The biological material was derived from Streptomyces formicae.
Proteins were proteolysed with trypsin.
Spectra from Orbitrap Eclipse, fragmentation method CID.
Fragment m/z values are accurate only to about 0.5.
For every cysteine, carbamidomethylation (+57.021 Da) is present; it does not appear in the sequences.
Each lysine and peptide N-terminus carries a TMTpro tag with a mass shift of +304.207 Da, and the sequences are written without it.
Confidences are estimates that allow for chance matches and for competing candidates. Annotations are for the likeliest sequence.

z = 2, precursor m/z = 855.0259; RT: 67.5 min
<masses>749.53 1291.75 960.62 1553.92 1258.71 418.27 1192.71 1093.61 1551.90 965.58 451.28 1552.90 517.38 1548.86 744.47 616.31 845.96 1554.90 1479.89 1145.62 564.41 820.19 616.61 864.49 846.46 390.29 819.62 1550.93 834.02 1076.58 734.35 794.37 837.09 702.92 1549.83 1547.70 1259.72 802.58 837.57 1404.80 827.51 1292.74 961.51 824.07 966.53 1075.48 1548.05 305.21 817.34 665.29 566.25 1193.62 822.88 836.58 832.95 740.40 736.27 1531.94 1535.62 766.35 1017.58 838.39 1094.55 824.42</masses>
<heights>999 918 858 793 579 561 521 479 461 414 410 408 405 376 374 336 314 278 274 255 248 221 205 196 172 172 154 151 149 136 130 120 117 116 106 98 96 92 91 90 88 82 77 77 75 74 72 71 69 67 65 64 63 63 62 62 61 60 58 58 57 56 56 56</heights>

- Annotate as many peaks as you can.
  451.28 -> y1 +K, 564.41 -> y2 +L, 749.53 -> y4 +GQ, 864.49 -> y5 +D, 965.58 -> y6 +T, 1093.61 -> y7 +Q, 1192.71 -> y8 +V, 1291.75 -> y9 +V, 418.27 -> b1 +I, 517.38 -> b2 +V, 616.31 -> b3 +V, 744.47 -> b4 +Q, 960.62 -> b6 +TD, 1017.58 -> b7 +G, 1145.62 -> b8 +Q, 1258.71 -> b9 +L, 1075.48 -> y7-H2O, 1076.58 -> y7-NH3, 827.51 -> b5-H2O, 390.29 -> a1, 845.96 -> precursor-H2O²⁺, 961.51 -> b6 M+1, 966.53 -> y6 M+1, 1094.55 -> y7 M+1, 1193.62 -> y8 M+1, 1259.72 -> b9 M+1, 1292.74 -> y9 M+1

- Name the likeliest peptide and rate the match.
  1. IVVQTDGQLK	0.99

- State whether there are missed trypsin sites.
  None.

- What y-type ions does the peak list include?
  y1, y2, y4, y5, y6, y7, y8 and y9.